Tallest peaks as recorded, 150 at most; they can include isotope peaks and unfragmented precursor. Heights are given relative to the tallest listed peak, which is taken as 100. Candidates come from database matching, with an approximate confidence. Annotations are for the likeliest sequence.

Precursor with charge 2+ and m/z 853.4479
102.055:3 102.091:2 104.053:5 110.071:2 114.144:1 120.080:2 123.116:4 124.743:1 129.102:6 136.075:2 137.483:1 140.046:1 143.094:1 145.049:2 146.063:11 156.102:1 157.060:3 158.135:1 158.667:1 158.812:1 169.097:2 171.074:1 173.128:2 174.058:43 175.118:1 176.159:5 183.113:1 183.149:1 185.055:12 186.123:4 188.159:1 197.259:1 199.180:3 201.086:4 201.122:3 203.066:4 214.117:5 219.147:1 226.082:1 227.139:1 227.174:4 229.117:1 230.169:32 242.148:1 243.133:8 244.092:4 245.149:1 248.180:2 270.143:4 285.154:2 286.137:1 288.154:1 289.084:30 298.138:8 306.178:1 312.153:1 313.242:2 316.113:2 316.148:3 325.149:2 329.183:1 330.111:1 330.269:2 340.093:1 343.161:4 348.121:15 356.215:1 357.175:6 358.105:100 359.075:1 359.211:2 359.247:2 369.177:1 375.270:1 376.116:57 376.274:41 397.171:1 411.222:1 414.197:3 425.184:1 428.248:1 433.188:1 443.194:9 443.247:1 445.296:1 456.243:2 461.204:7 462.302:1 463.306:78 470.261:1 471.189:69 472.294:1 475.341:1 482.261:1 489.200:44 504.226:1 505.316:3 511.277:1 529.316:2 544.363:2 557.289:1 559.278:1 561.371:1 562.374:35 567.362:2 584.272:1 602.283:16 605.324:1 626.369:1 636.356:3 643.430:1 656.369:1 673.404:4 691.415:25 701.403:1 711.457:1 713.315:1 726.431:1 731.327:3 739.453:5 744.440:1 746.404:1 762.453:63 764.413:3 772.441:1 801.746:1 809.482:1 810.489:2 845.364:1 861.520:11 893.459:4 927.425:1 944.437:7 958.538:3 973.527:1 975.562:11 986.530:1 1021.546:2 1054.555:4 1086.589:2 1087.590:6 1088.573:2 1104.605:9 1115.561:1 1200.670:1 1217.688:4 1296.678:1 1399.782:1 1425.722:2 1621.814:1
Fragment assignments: 376.27: y1, 463.31: y2, 562.37: y3, 691.42: y4, 762.45: y5, 861.52: y6, 975.56: y7, 1104.61: y8, 1217.69: y9, 174.06: b1, 289.08: b2, 376.12: b3, 489.20: b4, 602.28: b5, 731.33: b6, 845.36: b7, 944.44: b8, 359.25: y1-NH3, 445.30: y2-H2O, 544.36: y3-H2O, 673.40: y4-H2O, 744.44: y5-H2O, 958.54: y7-NH3, 1086.59: y8-H2O, 1200.67: y9-NH3, 1399.78: y11-H2O, 358.11: b3-H2O, 471.19: b4-H2O, 584.27: b5-H2O, 713.32: b6-H2O, 146.06: a1, 348.12: a3, 461.20: a4, 173.13: int(SL-CO), 183.11: int(SL-H2O), 185.06: int(DS-H2O), 186.12: int(NV-CO), 199.18: int(LL-CO), 201.09: int(AE), 201.12: int(SL), 203.07: int(DS), 214.12: int(NV), 226.08: int(EN-H2O), 227.17: int(LL), 229.12: int(EV), 243.13: int(LE), 244.09: int(EN), 285.15: int(NVA), 298.14: int(DSL-H2O), 316.15: int(DSL), 325.15: int(ENV-H2O), 343.16: int(ENV), 356.22: int(LLE), 357.18: int(LEN), 414.20: int(ENVA), 443.25: int(SLLE), 456.24: int(LENV), 470.26: int(LLEN), 102.06: imm(E), 104.05: imm(M), 230.17: intact tag
Leading candidate: (+42.01)-MDSLLENVAEVSK(+229.16) [confident]
Chemical formula: C70[13C]4H125N16[15N]O26S; Calculated monoisotopic mass: 1704.8807 Da; Error: +0.3 ppm; Intensity explained: 85%; Bonds covered: 12 of 12; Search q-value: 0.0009; Source protein: Phosphoacetylglucosamine mutase (NEMVEDRAFT_v1g242391, A7S2H7); Precursor neutral mass: 1704.881 Da; Order not shown by the fragments: none

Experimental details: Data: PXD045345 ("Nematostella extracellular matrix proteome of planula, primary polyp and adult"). Species of origin: Nematostella vectensis. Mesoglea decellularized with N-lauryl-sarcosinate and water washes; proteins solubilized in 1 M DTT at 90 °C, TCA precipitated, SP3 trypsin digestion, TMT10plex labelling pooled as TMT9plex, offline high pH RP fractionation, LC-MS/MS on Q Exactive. Sample details: material: decellularized mesoglea (extracellular matrix). Proteins were digested with trypsin. Run on Q Exactive.